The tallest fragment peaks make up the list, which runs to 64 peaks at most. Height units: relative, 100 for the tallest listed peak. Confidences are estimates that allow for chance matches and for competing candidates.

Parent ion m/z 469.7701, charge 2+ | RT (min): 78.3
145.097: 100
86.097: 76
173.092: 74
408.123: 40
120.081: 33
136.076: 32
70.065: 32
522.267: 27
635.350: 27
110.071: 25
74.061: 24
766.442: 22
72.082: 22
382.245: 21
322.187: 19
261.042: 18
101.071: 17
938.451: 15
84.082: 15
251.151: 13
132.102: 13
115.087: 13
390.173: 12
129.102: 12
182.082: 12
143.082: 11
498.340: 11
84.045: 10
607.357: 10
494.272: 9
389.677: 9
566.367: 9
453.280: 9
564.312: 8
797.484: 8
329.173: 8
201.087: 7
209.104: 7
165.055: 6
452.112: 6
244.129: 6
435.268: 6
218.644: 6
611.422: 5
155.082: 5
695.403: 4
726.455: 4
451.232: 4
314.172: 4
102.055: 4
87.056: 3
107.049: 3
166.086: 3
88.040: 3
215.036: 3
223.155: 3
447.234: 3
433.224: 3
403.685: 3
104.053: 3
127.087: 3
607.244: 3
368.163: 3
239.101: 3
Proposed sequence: TAAELAHIL, probability 0.99
Formula: C42H71N11O13; Calculated mass: 937.5233 Da; Mass error: +2.5 ppm; Cleavages seen: 6 of 8; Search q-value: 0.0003; From protein: MAGUK p55 subfamily member 2 (MPP2, Q14168); Organism: Homo sapiens; Observed mass: 937.526 Da
Ion assignments: {"132.102": "y_1", "382.245": "y_3", "453.280": "y_4", "566.367": "y_5", "695.403": "y_6", "766.442": "y_7", "173.092": "b_2", "244.129": "b_3", "435.268": "y_4-H2O", "155.082": "b_2-H2O", "74.061": "a_1", "145.097": "a_2", "115.087": "AA-CO internal", "143.082": "AA internal", "201.087": "AE internal", "209.104": "AH internal", "223.155": "HI-CO internal", "251.151": "HI internal", "314.172": "AEL internal", "322.187": "LAH internal", "451.232": "ELAH internal", "84.045": "immonium E-H2O", "86.097": "immonium L/I", "102.055": "immonium E", "110.071": "immonium H"}

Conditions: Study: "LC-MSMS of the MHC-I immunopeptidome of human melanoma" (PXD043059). Biological source: Homo sapiens. Conditions of this sample: extract: MHC class I immunoprecipitated peptides. The analysis was done without digesting the sample with a protease. The peptides were measured on orbitrap.